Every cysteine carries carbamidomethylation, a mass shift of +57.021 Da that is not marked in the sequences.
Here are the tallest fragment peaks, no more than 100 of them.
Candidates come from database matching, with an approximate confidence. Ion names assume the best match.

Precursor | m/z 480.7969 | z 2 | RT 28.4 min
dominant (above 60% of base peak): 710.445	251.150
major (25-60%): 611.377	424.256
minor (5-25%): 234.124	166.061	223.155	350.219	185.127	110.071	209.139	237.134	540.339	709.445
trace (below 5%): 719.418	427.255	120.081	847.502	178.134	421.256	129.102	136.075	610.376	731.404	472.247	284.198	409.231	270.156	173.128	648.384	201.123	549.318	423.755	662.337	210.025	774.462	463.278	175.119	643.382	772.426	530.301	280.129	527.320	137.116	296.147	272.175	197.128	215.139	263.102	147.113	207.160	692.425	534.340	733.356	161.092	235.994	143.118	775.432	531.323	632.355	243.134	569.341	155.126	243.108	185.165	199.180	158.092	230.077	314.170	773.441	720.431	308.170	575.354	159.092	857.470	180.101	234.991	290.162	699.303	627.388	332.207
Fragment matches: 185.127 is y1, 314.170 is y2, 427.255 is y3, 540.339 is y4, 611.377 is y5, 710.445 is y6, 847.502 is y7, 424.256 is y7++, 251.150 is b2, 350.219 is b3, 421.256 is b4, 534.340 is b5, 332.207 is b3-H2O, 223.155 is a2, 209.139 is internal-HV-CO, 215.139 is internal-LE-CO, 237.134 is internal-HV, 243.134 is internal-LE, 284.198 is internal-VAI, 308.170 is internal-HVA, 110.071 is Imm-H
Likeliest peptide: LHVAILER[Label:13C(6)15N(4)]
P(correct): 99%
Not ruled out: n/a
Molecular formula: C37[13C]6H75N9[15N]4O11; Calculated monoisotopic mass: 959.5792 Da; Explained intensity: 71%; Backbone bonds with an ion: 7 of 7; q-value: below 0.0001; Protein's organism: Homo sapiens; Neutral mass: 959.579 Da; Residues the ladder does not order: none

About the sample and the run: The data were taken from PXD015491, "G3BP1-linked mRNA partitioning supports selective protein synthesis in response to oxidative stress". Species of origin: Homo sapiens. Sample details: strain: PC-3; material: cells; extract: streptavidin pull-down of APEX-biotinylated proteins; silac mix: light empty-vector APEX control and heavy APEX-G3BP1. Proteins were proteolysed with trypsin. Tandem mass spectra were obtained on Orbitrap Fusion Lumos by means of HCD fragmentation.